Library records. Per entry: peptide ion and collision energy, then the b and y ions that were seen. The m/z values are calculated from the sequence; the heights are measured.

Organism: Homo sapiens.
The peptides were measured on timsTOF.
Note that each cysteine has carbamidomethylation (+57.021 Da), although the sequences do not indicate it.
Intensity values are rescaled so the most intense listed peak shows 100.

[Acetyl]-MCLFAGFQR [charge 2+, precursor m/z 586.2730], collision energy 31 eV
303.178 25 y2
334.089 49 b2
447.173 23 b3
450.246 12 y3
507.267 35 y4
578.305 53 y5
594.241 22 b4
665.279 20 b5
722.300 27 b6
725.373 100 y6
838.457 89 y7
998.488 14 y8

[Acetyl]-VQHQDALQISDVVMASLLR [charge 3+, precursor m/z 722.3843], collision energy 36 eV
201.147 100 y3^2+
288.203 40 y2
361.167 59 b6^2+
488.319 69 y4
535.262 56 b4
538.280 32 b9^2+
559.356 29 y5
581.796 58 b10^2+
602.342 67 y11^2+
639.310 40 b11^2+
650.289 93 b5
666.371 56 y12^2+
690.397 43 y6
721.326 55 b6
789.465 35 y7
834.410 48 b7
839.417 47 b15^2+
888.534 96 y8
948.504 29 y17^2+
962.469 69 b8
1003.560 40 y9
1075.553 38 b9
1090.593 38 y10
1277.612 53 b11
1376.680 32 b12

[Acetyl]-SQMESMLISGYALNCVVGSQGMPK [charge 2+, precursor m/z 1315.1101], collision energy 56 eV
375.206 76 y3
432.228 49 y4
518.192 67 b4
560.286 81 y5
605.224 95 b5
647.318 70 y6
704.340 29 y7
736.264 28 b6
803.408 56 y8
849.348 61 b7
902.476 29 y9
962.432 63 b8
1049.464 44 b9
1176.550 49 y11
1289.634 56 y12
1340.586 100 b12
1360.671 28 y13
1580.756 36 y15
1667.788 31 y16

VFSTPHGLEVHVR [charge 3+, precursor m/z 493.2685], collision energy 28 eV
255.661 21 y4^2+
274.187 21 y2
334.176 14 b3
411.246 8 y3
473.764 22 y8^2+
510.315 13 y4
522.291 100 y9^2+
534.280 17 b10^2+
572.815 19 y10^2+
616.331 17 y11^2+
639.357 16 y5
689.865 33 y12^2+
752.441 10 y6
809.463 29 y7
946.522 6 y8
968.484 12 b9
1043.574 16 y9

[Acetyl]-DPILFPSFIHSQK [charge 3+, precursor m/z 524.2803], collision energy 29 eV
362.203 34 y3
380.211 88 y6^2+
472.253 76 y8^2+
481.266 38 b4
499.262 100 y4
545.788 66 y9^2+
602.330 57 y10^2+
759.415 74 y6
846.447 40 y7
943.500 32 y8

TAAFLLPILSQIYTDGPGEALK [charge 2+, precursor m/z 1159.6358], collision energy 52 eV
260.197 26 y2
331.234 23 y3
391.198 73 b4
460.277 10 y4
504.282 100 b5
614.351 22 y6
617.366 78 b6
671.372 43 y7
714.419 62 b7
786.399 27 y8
827.503 29 b8
887.447 45 y9
940.587 27 b9
1027.619 21 b10
1050.510 26 y10
1155.677 50 b11
1163.594 23 y11
1268.761 25 b12
1291.653 24 y12
1378.685 12 y13
1491.769 14 y14

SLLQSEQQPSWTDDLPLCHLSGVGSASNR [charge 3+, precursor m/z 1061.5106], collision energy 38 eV
289.162 41 y2
314.207 100 b3
376.194 46 y3
442.266 53 b4
447.231 62 y4
529.298 48 b5
591.284 42 y6
658.341 75 b6
727.862 80 y14^2+
747.374 50 y8
784.404 68 y15^2+
786.399 97 b7
834.406 40 y9
914.458 30 b8
949.955 56 y18^2+
1042.995 88 y19^2+
1086.511 32 y20^2+
1098.543 59 b10
1135.037 81 y21^2+
1199.066 37 y22^2+
1263.095 59 y23^2+
1284.622 42 b11
1404.169 35 b26^2+
1491.704 73 y27^2+
1615.724 32 b14

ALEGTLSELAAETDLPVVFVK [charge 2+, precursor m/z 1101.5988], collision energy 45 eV
393.250 34 y3
472.240 51 b5
492.318 33 y4
585.324 60 b6
672.356 47 b7
688.439 100 y6
801.399 31 b8
801.523 40 y7
914.483 43 b9
916.550 21 y8
985.520 32 b10
1017.598 52 y9
1056.557 25 b11
1146.641 30 y10
1185.600 48 b12
1217.678 50 y11
1286.647 34 b13
1288.715 19 y12
1401.799 21 y13
1514.758 48 b15
1530.841 35 y14
1617.873 23 y15

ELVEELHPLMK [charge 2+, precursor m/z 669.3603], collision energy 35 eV
243.134 15 b2
278.153 74 y2
342.202 100 b3
391.237 46 y3
471.245 41 b4
488.290 43 y4
600.288 32 b5
625.349 41 y5
713.372 18 b6
738.433 95 y6
850.430 32 b7
867.476 32 y7
996.518 75 y8
1060.567 35 b9
1191.608 46 b10

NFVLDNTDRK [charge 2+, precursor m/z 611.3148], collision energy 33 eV
262.119 67 b2
303.214 81 y2
361.187 70 b3
418.241 29 y3
589.298 85 b5
633.331 52 y5
703.341 63 b6
748.358 100 y6
861.442 91 y7
960.511 97 y8

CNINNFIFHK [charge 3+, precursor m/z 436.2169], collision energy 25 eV
275.081 55 b2
284.172 54 y2
388.165 72 b3
431.240 40 y3
460.243 91 y7^2+
502.208 71 b4
516.785 100 y8^2+
544.324 60 y4
616.251 51 b5
691.393 63 y5
763.319 52 b6
805.436 66 y6
919.478 33 y7